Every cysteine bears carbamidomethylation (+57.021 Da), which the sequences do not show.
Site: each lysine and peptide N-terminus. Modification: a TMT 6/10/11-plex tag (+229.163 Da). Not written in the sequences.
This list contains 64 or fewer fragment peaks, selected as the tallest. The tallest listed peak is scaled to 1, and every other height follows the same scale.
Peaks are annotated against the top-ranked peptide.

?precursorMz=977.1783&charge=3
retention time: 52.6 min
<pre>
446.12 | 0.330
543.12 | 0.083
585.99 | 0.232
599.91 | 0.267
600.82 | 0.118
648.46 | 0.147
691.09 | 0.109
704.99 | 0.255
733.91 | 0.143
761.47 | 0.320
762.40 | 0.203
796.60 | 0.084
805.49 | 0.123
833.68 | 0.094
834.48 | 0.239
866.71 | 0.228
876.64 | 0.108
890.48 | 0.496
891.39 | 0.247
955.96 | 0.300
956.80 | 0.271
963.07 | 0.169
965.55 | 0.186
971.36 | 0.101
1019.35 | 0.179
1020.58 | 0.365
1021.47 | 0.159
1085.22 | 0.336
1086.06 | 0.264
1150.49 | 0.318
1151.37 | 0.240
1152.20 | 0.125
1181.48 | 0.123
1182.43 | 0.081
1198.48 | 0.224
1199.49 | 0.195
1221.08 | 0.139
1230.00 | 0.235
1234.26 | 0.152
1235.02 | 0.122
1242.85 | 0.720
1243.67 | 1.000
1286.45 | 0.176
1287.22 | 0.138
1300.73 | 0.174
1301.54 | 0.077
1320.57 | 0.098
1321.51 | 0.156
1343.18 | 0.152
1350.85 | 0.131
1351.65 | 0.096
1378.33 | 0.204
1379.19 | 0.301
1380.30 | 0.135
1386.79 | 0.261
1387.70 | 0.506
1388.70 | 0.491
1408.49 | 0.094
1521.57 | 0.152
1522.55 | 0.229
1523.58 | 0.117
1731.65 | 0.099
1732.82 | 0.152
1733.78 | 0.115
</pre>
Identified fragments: 446.12 b2, 543.12 y5 or b9^2, 599.91 b10^2, 648.46 b11^2, 761.47 y7 or y15^2, 805.49 b15^2, 866.71 y17^2, 890.48 y8 or b17^2, 955.96 b18^2, 1019.35 y9, 1020.58 b19^2, 1085.22 b20^2 or y22^2, 1150.49 y10, 1151.37 y10 isotope, 1181.48 b10-NH3, 1182.43 b10-NH3 isotope, 1198.48 b10, 1199.49 b10 isotope, 1230.00 b23^2, 1242.85 y25^2, 1286.45 b24^2, 1320.57 y12, 1343.18 b25^2, 1378.33 b26^2, 1408.49 b12, 1521.57 y15, 1522.55 b14, 1523.58 b14 isotope, 1731.65 y17
Best match: TDTGRGNGPLPLGGSGLMEEMSALLAR
Probability correct: 0.99
Runners-up: none found
Modifications: only the fixed ones | Monoisotopic mass: 2928.5000 Da | Error: +4.5 ppm | Share of listed intensity explained: 48% | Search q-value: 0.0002 | Organism: Homo sapiens | Precursor neutral mass: 2928.513 Da | Residues whose order the peaks leave open: T1-D2, T3-L10, G16-L17, E20-A23

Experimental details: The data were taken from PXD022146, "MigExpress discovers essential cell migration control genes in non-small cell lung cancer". Source species: Homo sapiens. Conditions of this sample: material: cultured cells (cell lysate); medium: RPMI with 10% FBS. Cleaved with trypsin. MS2 spectra: CID, acquired on Orbitrap Fusion Lumos. Expect fragment mass errors of up to 0.5 m/z.